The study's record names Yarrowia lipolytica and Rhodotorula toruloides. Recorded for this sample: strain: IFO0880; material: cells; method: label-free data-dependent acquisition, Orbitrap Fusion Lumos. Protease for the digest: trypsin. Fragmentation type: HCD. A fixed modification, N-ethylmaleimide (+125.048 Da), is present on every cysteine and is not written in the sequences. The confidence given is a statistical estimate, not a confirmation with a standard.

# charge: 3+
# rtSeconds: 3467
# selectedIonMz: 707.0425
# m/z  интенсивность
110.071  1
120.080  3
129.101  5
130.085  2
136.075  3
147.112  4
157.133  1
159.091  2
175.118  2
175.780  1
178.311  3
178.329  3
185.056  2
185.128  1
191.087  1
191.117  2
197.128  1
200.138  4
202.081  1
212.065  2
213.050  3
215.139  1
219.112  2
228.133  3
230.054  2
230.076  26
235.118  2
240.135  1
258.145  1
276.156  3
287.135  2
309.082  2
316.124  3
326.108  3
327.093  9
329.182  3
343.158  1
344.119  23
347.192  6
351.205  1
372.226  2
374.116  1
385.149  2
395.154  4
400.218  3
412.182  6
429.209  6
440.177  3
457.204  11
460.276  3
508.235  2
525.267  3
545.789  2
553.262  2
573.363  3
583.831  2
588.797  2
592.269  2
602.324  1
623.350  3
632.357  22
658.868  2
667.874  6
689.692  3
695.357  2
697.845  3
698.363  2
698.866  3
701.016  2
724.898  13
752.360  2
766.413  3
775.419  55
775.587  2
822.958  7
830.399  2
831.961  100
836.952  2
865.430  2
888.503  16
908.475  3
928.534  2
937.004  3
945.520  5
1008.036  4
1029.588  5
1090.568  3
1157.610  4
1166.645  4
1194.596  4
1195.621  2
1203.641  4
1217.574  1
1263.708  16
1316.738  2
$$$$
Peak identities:
- 147.112: y1+
- 276.156: y2+
- 347.192: y3+
- 460.276: y4+
- 573.363: y5+
- 928.534: y8+
- 1029.588: y9+
- 1166.645: y10+
- 583.831: y10++
- 1263.708: y11+
- 632.357: y11++
- 667.874: y12++
- 724.898: y13++
- 775.419: y14++
- 831.961: y15++
- 888.503: y16++
- 945.520: y17++
- 230.076: b2+
- 344.119: b3+
- 457.204: b4+
- 129.101: y1-H2O+
- 130.085: y1-NH3+
- 258.145: y2-H2O+
- 329.182: y3-H2O+
- 623.350: y11-H2O++
- 1316.738: y12-H2O+
- 658.868: y12-H2O++
- 766.413: y14-H2O++
- 822.958: y15-H2O++
- 937.004: y17-NH3++
- 212.065: b2-H2O+
- 213.050: b2-NH3+
- 326.108: b3-H2O+
- 327.093: b3-NH3+
- 440.177: b4-NH3+
- 553.262: b5-NH3+
- 202.081: a2+
- 316.124: a3+
- 429.209: a4+
- 157.133: int LA-CO
- 185.128: int LA
- 197.128: int IT-H2O
- 200.138: int NI-CO
- 215.139: int IT
- 228.133: int NI
- 235.118: int PH
- 287.135: int TNA
- 400.218: int ITNA
- 110.071: immonium H
Suggested sequence: DNNIITNAPHTQQVLLAEK (99%)
Modifications: none | Molecular formula: C91H151N27O31 | Precursor mass error: -0.6 ppm | Matched intensity: 79% | Backbone bonds with an ion: 15 of 18 | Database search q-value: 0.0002 | Precursor neutral mass: 2118.106 Da